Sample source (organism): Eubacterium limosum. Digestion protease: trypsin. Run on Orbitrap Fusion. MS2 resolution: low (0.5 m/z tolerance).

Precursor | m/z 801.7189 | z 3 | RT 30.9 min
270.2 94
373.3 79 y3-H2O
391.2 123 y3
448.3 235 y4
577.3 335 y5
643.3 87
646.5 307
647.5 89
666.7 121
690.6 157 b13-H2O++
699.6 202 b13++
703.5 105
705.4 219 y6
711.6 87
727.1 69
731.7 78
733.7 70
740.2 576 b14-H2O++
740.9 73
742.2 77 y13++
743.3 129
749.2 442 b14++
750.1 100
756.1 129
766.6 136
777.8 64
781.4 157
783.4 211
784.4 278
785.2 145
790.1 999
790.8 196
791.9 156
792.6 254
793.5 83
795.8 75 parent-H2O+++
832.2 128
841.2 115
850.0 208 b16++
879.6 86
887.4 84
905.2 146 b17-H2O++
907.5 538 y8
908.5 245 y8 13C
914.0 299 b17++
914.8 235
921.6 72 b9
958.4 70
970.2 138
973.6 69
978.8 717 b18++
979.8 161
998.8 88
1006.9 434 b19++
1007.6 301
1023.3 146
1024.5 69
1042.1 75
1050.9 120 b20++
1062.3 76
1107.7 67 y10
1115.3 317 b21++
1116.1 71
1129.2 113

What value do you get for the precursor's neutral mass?
2402.135 Da. Working: subtract the proton mass 1.00728 from the m/z, then multiply by 3.

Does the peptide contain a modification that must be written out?
The answer is no.

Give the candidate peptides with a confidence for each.
GVHVNDDLAIDFTVTTQEGSER (prob. 99%)

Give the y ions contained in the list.
y3, y4, y5, y6, y8, y10 and y13.

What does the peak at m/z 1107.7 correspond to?
The peak at m/z 1107.7 belongs to y10, i.e. the last 10 residues (TVTTQEGSER), charge 1+.

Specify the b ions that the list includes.
b9, b13, b14, b16, b17, b18, b19, b20 and b21.